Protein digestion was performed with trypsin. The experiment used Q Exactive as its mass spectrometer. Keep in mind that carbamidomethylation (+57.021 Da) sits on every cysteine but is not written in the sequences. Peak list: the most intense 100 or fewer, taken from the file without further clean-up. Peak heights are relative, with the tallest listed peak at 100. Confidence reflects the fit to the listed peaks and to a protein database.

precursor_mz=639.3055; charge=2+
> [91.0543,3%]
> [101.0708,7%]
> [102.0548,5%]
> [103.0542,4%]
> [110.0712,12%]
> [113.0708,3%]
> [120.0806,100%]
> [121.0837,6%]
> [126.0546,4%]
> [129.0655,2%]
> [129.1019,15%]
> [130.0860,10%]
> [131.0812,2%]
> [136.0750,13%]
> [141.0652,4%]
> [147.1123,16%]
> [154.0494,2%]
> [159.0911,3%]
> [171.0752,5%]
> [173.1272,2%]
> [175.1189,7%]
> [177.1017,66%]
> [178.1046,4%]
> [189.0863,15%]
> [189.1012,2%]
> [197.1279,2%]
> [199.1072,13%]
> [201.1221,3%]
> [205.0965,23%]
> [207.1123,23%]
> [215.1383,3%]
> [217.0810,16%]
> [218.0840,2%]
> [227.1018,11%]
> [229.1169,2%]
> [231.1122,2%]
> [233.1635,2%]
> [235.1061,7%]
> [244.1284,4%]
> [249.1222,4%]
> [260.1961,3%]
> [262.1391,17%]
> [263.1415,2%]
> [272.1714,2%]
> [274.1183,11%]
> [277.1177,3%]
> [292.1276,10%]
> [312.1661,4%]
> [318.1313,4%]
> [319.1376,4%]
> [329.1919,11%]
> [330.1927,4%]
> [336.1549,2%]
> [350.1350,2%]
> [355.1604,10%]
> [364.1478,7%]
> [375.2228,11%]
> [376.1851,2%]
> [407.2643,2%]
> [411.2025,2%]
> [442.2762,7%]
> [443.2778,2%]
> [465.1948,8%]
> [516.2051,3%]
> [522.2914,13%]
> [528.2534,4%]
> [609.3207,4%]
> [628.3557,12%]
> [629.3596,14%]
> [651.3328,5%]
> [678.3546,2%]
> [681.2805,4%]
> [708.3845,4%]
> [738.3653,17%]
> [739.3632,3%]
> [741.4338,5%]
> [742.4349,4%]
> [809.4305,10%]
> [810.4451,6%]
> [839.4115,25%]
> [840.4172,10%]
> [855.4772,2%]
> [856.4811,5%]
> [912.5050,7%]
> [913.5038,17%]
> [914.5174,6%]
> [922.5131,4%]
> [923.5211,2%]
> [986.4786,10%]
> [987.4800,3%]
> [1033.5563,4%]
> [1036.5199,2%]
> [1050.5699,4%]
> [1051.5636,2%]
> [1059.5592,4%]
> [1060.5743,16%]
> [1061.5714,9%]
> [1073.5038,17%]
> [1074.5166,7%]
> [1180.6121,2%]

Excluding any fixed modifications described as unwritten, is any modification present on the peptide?
None to report.

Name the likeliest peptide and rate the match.
GFSFTSEFIDK, probability 99%

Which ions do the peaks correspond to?
imm. E (102.0548); imm. F (120.0806); imm. F iso1 (121.0837); y1-H2O (129.1019); y1-NH3 (130.0860); y1 (147.1123); TS-H2O internal (171.0752); a2 (177.1017); a2 iso1 (178.1046); TS internal (189.0863); ID-CO internal (201.1221); b2 (205.0965); FS-CO internal (207.1123); SE internal (217.0810); SE internal iso1 (218.0840); ID internal (229.1169); FT-H2O internal (231.1122); FS internal (235.1061); y2-H2O (244.1284); FT internal (249.1222); y2 (262.1391); y2 iso1 (263.1415); b3-H2O (274.1183); EF internal (277.1177); b3 (292.1276); TSE internal (318.1313); SFT internal (336.1549); SEF internal (364.1478); y3 (375.2228); FID internal (376.1851); y7-H2O++ (411.2025); FTSE internal (465.1948); y4 (522.2914); y9-H2O++ (528.2534); y5 (651.3328); y6 (738.3653); y6 iso1 (739.3632); y7 (839.4115); y7 iso1 (840.4172); y8 (986.4786); y8 iso1 (987.4800); y9 (1073.5038); y9 iso1 (1074.5166)

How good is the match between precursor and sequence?
The error is -0.9 ppm, given a calculated m/z of 639.3061.

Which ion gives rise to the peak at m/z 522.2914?
At m/z 522.2914: y4, corresponding to the last 4 residues (FIDK), charge 1+.

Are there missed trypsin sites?
No, none.

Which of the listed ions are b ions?
b2 and b3.